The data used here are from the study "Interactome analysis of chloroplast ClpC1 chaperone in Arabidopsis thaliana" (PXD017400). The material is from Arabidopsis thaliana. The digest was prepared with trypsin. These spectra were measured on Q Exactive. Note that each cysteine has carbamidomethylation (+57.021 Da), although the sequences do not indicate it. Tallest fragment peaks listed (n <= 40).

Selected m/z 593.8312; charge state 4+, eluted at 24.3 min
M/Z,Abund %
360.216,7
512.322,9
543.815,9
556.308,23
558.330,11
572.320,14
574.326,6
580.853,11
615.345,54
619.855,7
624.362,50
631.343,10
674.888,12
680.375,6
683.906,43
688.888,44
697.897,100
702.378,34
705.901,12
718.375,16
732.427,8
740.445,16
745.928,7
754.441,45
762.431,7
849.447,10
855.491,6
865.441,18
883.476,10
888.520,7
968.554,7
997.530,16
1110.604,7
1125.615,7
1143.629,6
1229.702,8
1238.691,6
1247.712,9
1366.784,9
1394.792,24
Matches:
1. VGLKNPNRPIASFIFSGP[Oxidation]TGVGK (very low, 35%)
Measured neutral mass: 2371.296 Da
Identified fragments: 574.33 = y(6) | 631.34 = y(7) | 718.38 = y(8) | 865.44 = y(9) | 1125.62 = y(11) | 512.32 = b(5) | 580.85 = b(11)++ | 1247.71 = b(12) | 624.36 = b(12)++ | 1394.79 = b(13) | 697.90 = b(13)++ | 754.44 = b(14)++ | 556.31 = y(6)-H2O | 1229.70 = b(12)-H2O | 688.89 = b(13)-H2O++ | 745.93 = b(14)-NH3++